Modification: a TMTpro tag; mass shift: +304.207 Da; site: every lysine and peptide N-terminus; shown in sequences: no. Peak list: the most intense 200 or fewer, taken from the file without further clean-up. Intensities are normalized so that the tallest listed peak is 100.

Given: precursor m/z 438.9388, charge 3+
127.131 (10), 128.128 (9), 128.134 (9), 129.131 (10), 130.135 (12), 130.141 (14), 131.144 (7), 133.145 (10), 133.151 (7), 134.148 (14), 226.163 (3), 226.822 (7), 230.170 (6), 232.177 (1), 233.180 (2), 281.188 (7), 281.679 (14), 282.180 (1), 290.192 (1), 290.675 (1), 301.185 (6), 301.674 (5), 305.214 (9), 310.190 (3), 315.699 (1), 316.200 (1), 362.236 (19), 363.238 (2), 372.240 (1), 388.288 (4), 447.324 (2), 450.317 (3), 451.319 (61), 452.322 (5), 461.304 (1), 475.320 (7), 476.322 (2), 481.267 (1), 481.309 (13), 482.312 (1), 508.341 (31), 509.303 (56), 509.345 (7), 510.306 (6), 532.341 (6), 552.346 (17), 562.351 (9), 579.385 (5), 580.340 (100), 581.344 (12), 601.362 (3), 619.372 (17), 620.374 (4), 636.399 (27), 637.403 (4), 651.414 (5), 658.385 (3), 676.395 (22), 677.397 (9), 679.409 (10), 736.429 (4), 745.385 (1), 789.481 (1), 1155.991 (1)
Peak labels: 451.32 = y1 +K, 226.16 = y1^2, 290.19 = y2^2 +Q, 636.40 = y3 +G, 362.24 = b1 +G, 509.30 = b2 +F, 580.34 = b3 +A, 679.41 = b4 +V, 736.43 = b5 +G, 562.35 = y2-NH3, 281.68 = y2-NH3^2, 619.37 = y3-NH3, 310.19 = y3-NH3^2, 789.48 = y5-NH3, 481.31 = a2, 552.35 = a3, 651.41 = a4, 305.21 = intact tag, 127.13 = reporter ion, 128.13 = reporter ion, 128.13 = reporter ion, 129.13 = reporter ion, 130.14 = reporter ion, 130.14 = reporter ion, 131.14 = reporter ion, 133.15 = reporter ion, 133.15 = reporter ion, 134.15 = reporter ion, 282.18 = y2-NH3^2 isotope, 363.24 = b1 isotope, 452.32 = y1 isotope, 482.31 = a2 isotope, 510.31 = b2 isotope, 581.34 = b3 isotope, 620.37 = y3-NH3 isotope, 637.40 = y3 isotope
First choice: GFAVGQK (prob. 95%)
PTMs: only the fixed ones
Formula: C48[13C]14H101N11[15N]4O15
Calculated mass: 1313.7953 Da
Intensity explained: 78%
From protein: Isovaleryl-CoA dehydrogenase (Bd1201, Q6MNP2)
Location: 232-238
Neutral mass: 1313.795 Da
Order taken from the database: none

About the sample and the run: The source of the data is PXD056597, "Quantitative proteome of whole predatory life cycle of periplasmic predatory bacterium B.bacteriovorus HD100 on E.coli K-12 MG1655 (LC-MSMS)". This sample is of Bdellovibrio bacteriovorus HD100 origin. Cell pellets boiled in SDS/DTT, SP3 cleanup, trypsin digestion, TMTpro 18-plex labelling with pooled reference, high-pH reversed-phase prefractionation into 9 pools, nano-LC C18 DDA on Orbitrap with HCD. Recorded for this sample: strain: HD100 and K-12 MG1655; material: cell pellet; genotype: wild type; medium: Ca/HEPES buffer. Proteins were digested with trypsin. Measured on Orbitrap Fusion Lumos.